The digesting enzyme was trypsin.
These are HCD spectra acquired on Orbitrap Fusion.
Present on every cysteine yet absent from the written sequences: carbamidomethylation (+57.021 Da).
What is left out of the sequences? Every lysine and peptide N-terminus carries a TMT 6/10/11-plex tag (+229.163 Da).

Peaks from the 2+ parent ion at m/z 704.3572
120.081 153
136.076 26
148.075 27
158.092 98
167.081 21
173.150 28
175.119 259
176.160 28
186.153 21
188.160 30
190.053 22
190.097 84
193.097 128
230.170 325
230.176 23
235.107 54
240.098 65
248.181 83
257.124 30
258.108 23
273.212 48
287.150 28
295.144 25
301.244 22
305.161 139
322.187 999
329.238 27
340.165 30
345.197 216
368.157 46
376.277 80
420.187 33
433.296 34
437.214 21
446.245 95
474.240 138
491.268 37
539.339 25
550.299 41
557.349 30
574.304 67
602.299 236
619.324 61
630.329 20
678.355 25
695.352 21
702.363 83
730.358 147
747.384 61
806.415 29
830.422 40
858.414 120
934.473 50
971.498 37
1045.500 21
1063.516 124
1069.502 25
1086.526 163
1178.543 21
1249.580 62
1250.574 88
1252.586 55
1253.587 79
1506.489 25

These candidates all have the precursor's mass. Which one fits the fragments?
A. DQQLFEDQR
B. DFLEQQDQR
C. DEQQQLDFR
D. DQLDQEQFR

Which one? C, DEQQQLDFR. Matching the b and y ions to the spectrum gives 3 for A, 3 for B, 15 for C and 5 for D.

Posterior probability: 0.99
Peaks accounted for:
120.08 → F immonium
158.09 → y1-NH3
175.12 → y1
230.17 → cleaved tag
240.10 → EQ-H2O internal
257.12 → QQ internal
258.11 → EQ internal
305.16 → y2-NH3
322.19 → y2
345.20 → b1
420.19 → y3-NH3
437.21 → y3
446.25 → a2
474.24 → b2
550.30 → y4
574.30 → a3
602.30 → b3
678.36 → y5
695.35 → p-H2O++
702.36 → a4
730.36 → b4
806.42 → y6
830.42 → a5
858.41 → b5
934.47 → y7
971.50 → b6
1045.50 → y8-H2O
1063.52 → y8
1069.50 → b7-NH3
1086.53 → b7